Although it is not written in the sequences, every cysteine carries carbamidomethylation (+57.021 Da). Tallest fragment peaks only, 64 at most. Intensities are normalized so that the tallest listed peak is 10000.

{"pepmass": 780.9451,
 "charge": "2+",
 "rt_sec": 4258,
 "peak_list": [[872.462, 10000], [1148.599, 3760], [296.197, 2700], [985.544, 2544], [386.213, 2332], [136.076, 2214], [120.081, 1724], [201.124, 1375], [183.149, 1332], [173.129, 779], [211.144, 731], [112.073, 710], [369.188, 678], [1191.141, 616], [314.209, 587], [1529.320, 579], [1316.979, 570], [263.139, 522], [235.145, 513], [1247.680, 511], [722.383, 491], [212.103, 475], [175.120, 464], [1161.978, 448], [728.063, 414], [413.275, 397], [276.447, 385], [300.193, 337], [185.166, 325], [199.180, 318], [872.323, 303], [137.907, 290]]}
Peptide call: LSLVYLPIFEPNR
Est. probability: 99%
Formula: C75H117N17O19; Mass error: +2.9 ppm; Protein: Uncharacterized protein (TPE_2749, S6A5B4)
Fragment annotation:
120.081	imm(F)
136.076	imm(Y)
173.129	a2
175.120	y1
183.149	internal LP-CO
201.124	b2
211.144	internal LP
212.103	internal PN
235.145	internal VY-CO
263.139	internal VY
296.197	b3-H2O
300.193	internal SLV
314.209	b3
369.188	y3-NH3
386.213	y3
413.275	b4
872.462	y7
985.544	y8
1148.599	y9
1247.680	y10

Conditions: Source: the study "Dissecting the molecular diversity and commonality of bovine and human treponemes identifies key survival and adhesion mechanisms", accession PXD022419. Sample details: organism: Treponema pedis; material: cell pellet. Digestion protease: trypsin. MS used: Q Exactive.